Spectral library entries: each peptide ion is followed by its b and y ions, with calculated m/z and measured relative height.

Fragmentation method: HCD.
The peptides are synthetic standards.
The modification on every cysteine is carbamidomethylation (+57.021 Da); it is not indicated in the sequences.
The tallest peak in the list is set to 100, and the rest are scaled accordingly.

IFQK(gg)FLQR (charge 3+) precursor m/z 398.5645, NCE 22
175.119	11	y1
208.634	4	y3²⁺
261.160	27	b2
282.169	3	y4²⁺
303.178	53	y2
316.182	10	b4²⁺
389.218	9	b3
389.716	3	b5²⁺
403.238	22	y5²⁺
416.262	71	y3
446.258	2	b6²⁺
467.267	30	y6²⁺
540.801	100	y7²⁺
563.330	53	y4
631.356	8	b4
778.425	11	b5
805.468	16	y5

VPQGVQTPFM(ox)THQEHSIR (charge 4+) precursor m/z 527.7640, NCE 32
175.119	13	y1
197.128	8	b2
256.651	2	y4²⁺
288.203	4	y2
325.187	3	b3
336.505	1	y8³⁺
375.235	12	y3
382.208	34	b4
385.201	2	y6²⁺
434.540	1	y10³⁺
453.731	16	y7²⁺
466.891	52	y11³⁺
481.277	37	b5
500.574	4	y12³⁺
504.254	18	y8²⁺
512.294	15	y4
576.283	3	y14³⁺
577.772	36	y9²⁺
595.290	2	y15³⁺
609.336	34	b6
641.337	12	y5
651.306	38	y10²⁺
670.327	3	b12²⁺
699.833	100	y11²⁺
710.383	9	b7
734.356	10	b13²⁺
750.357	13	y12²⁺
769.395	14	y6
892.431	1	y15²⁺
906.454	9	y7
1007.502	6	y8

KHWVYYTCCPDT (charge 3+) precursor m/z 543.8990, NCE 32
120.066	100	y1
235.092	12	y2
266.161	33	b2
332.145	42	y3
357.690	11	b5²⁺
439.221	10	b6²⁺
452.240	22	b3
489.745	22	b7²⁺
492.176	6	y4
551.309	45	b4
569.761	19	b8²⁺
649.776	13	b9²⁺
714.372	54	b5
877.436	33	b6
978.483	28	b7
1138.514	25	b8
1298.545	7	b9

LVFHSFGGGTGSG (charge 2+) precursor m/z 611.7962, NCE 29
163.071	100	y2
213.160	48	b2
220.093	46	y3
321.140	13	y4
360.228	4	b3
378.162	6	y5
435.183	5	y6
451.730	8	b9²⁺
492.205	8	y7
497.287	24	b4
502.253	17	b10²⁺
530.764	18	b11²⁺
574.280	12	b12²⁺
584.319	26	b5
639.273	3	y8
726.305	4	y9
731.388	18	b6
788.409	20	b7
845.430	22	b8
863.364	3	y10
902.452	46	b9
1003.500	31	b10
1010.433	20	y11
1060.521	41	b11
1109.501	3	y12

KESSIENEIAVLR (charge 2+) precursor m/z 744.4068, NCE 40
175.119	100	y1
258.145	30	b2
288.203	28	y2
345.177	14	b3
387.271	16	y3
432.209	6	b4
458.309	34	y4
459.214	2	b8²⁺
545.293	2	b5
571.393	50	y5
674.336	2	b6
700.435	22	y6
814.478	56	y7
917.421	4	b8
943.521	74	y8
1056.605	26	y9
1143.637	30	y10
1230.669	74	y11
1359.711	22	y12